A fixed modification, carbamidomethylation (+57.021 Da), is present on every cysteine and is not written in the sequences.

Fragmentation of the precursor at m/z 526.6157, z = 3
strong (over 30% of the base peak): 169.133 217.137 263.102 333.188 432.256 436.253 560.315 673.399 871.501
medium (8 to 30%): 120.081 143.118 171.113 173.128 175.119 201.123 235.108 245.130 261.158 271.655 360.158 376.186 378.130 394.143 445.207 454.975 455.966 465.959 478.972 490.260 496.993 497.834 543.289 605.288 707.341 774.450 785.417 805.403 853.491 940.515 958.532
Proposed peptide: LMDFLSPTLQVASR
P(correct): 99%
PTMs: none; Theoretical neutral mass: 1576.8283 Da; Precursor mass error: -1.9 ppm; Intensity explained: 75%; Bond coverage: 10 of 13; Stretches of unproven order: L1-M2, F4-L5, A12-S13
Fragment ions: imm F = 120.081, int. VA-CO = 143.118, int. VA = 171.113, int. LS-CO = 173.128, y1+ = 175.119, int. LS = 201.123, a2+ = 217.137, int. DF-CO = 235.108, b2+ = 245.130, int. FL = 261.158, int. DF = 263.102, y5-H2O++ = 271.655, y3+ = 333.188, b3+ = 360.158, int. DFL = 376.186, int. MDF = 394.143, y4+ = 432.256, y8++ = 436.253, y5-NH3+ = 543.289, y5+ = 560.315, y6+ = 673.399, b6+ = 707.341, y7+ = 774.450, y8-H2O+ = 853.491, y8+ = 871.501, y9-H2O+ = 940.515, y9+ = 958.532

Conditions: The sample originates from Homo sapiens. Fragmentation technique: HCD.